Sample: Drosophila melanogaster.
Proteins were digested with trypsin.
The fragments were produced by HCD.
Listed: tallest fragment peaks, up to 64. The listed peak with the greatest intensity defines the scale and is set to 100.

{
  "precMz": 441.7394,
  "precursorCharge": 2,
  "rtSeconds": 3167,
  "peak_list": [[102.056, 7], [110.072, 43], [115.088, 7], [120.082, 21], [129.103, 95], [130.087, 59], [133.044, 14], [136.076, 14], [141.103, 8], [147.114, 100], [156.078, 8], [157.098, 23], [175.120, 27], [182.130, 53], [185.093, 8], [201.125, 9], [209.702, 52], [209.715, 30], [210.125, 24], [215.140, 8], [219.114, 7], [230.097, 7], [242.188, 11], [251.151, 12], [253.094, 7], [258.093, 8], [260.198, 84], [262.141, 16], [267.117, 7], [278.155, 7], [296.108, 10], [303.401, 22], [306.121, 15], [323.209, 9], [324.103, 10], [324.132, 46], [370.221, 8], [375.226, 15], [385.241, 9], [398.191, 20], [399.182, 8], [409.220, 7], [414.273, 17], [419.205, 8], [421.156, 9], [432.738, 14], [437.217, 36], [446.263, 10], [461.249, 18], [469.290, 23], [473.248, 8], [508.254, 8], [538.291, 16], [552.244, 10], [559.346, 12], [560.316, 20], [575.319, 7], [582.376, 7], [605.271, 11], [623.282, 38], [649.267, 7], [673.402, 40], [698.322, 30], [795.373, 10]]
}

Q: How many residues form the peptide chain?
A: 8 residues.

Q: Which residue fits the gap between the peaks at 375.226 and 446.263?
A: The gap amounts to 71.037; the matching residue is alanine (A) at residue mass 71.037.

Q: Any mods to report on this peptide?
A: No.

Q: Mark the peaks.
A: 147.114 y1+, 129.103 y1-H2O+, 260.198 y2+, 130.087 y1-NH3+, 324.132 b3+, 110.072 Imm-H, 623.282 b6+, 437.217 b4+, 306.121 b3-H2O+, 375.226 y3+, 432.738 precursor-H2O++, 559.346 y5+, 242.188 y2-H2O+, 605.271 b6-H2O+, 446.263 y4+, 419.205 b4-H2O+, 508.254 b5+, 219.114 b4++, 409.220 a4+

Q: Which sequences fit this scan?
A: ADHLADIK (0.99)

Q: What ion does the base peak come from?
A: The peak at m/z 147.114 comes from y1+, that is, the last residue (K), charge 1+.